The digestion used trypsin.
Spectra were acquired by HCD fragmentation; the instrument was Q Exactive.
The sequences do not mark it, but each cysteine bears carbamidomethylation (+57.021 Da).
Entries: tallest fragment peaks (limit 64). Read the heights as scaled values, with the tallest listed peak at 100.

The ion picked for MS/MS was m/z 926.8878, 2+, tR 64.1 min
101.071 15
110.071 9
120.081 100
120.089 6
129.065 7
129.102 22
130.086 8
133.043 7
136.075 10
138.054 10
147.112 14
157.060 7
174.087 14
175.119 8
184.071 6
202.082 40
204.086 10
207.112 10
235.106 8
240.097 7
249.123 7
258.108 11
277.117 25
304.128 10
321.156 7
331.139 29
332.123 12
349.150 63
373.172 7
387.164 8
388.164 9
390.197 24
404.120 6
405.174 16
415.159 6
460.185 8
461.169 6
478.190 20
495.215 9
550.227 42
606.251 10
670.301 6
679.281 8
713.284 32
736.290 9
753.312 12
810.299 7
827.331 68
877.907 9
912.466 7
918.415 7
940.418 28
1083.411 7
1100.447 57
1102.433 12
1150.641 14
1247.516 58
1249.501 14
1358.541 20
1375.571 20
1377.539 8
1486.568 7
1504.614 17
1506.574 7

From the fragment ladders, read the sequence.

For the precursor at m/z 926.8878 in charge state 2+, the neutral mass is 1851.761 Da.

y series read C-terminus first; origin at water plus a proton (19.018):
y1 147.112: +128.094 = K
y3 390.197: +243.085 = a gap that may be D + Q, or E + N, or G + W (this step gives no order)
y4 550.227: +160.030 = C(+57.02)
y5 713.284: +163.057 = Y
y6 827.331: +114.047 = N
y7 940.418: +113.087 = L/I
y8 1100.447: +160.029 = C(+57.02)
y9 1247.516: +147.069 = F
y10 1375.571: +128.055 = Q
y11 1504.614: +129.043 = E
The whole peptide (MH+) lies 348.15 above the last y ion, matching an open gap

b series, read from the N-terminus, beginning at a proton (1.007):
b2 202.082: +201.075 = a gap that may be N + S (this step gives no order)
b3 349.150: +147.068 = F
b4 478.190: +129.040 = E
b5 606.251: +128.061 = Q
b6 753.312: +147.061 = F

Result: {201.075}FEQFCLNYC{243.085}K, incomplete where a mass is shown. Leu and Ile weigh the same, so both are written L.

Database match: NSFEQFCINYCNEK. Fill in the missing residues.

201.075 Da is NS, whose residues add up to 201.075.
243.085 Da is NE, whose residues add up to 243.086.
Peptide mass: 1851.756 Da (calculated).

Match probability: 99%
Matched peaks:
* 101.071 = immonium Q
* 120.081 = immonium F
* 129.102 = y1-H2O
* 130.086 = y1-NH3
* 133.043 = immonium C(cam)
* 136.075 = immonium Y
* 147.112 = y1
* 174.087 = a2
* 184.071 = b2-H2O
* 202.082 = b2
* 207.112 = int(SF-CO)
* 235.106 = int(SF)
* 240.097 = int(EQ-H2O)
* 249.123 = int(FE-CO)
* 258.108 = int(EQ)
* 277.117 = int(FE)
* 321.156 = a3
* 331.139 = b3-H2O
* 332.123 = b3-NH3
* 349.150 = b3
* 373.172 = y3-NH3
* 387.164 = int(FEQ-H2O)
* 388.164 = int(CIN)
* 390.197 = y3
* 404.120 = int(CNE)
* 405.174 = int(FEQ)
* 460.185 = b4-H2O
* 461.169 = b4-NH3
* 478.190 = b4
* 550.227 = y4
* 606.251 = b5
* 679.281 = y10-H2O++
* 713.284 = y5
* 736.290 = b6-NH3
* 753.312 = b6
* 810.299 = y6-NH3
* 827.331 = y6
* 940.418 = y7
* 1083.411 = y8-NH3
* 1100.447 = y8
* 1247.516 = y9
* 1358.541 = y10-NH3
* 1375.571 = y10
* 1504.614 = y11